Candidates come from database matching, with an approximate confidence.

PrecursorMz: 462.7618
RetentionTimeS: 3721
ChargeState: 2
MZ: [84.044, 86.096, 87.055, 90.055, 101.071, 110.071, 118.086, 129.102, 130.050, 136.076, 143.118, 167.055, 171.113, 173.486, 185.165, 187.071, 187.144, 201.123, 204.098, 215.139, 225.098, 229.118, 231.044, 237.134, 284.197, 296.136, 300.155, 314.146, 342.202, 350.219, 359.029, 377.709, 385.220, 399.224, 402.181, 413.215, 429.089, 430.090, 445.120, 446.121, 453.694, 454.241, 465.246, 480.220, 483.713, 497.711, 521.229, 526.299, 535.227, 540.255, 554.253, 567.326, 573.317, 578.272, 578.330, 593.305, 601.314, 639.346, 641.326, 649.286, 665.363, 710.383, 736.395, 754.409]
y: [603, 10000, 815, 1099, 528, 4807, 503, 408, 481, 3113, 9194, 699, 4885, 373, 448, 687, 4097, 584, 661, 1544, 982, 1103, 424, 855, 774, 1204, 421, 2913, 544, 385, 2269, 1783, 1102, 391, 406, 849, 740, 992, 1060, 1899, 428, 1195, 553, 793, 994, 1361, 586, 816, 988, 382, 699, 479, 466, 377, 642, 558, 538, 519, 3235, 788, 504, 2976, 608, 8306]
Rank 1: AVLDLVHSA (prob. 99%)
Chemical formula: C41H69N11O13 | Theoretical neutral mass: 923.5076 Da | Intensity explained: 59% | Bonds covered: 6 of 8 | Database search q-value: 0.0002 | From protein: Cytoplasmic tRNA 2-thiolation protein 1 (CTU1, Q7Z7A3) | Location: 262-270 | Organism: Homo sapiens
Explained peaks: {"y1": 90.055, "y3": 314.146, "y4": 413.215, "y5": 526.299, "y6": 641.326, "y7": 754.409, "y7++": 377.709, "b2": 171.113, "b3": 284.197, "b4": 399.224, "y3-H2O": 296.136, "y7-H2O": 736.395, "a2": 143.118, "LD-CO internal": 201.123, "HS internal": 225.098, "LD internal": 229.118, "VH internal": 237.134, "LDL internal": 342.202, "LVH internal": 350.219, "DLVH internal": 465.246, "L/I immonium": 86.096, "H immonium": 110.071}

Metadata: The sample originates from Homo sapiens. Conditions of this sample: run type: fraction series; strain: SK-N-MC expressing HLA-A*02:01; material: cells; health: Ewing sarcoma; treatment: interferon gamma; dose: 100 IU/mL; time: 24 h; extract: HLA class I peptides (bb7.2 immunoprecipitation); fraction: 9. Digestion protocol: none (no protease). MS instrument: Orbitrap Fusion | fragmentation: HCD.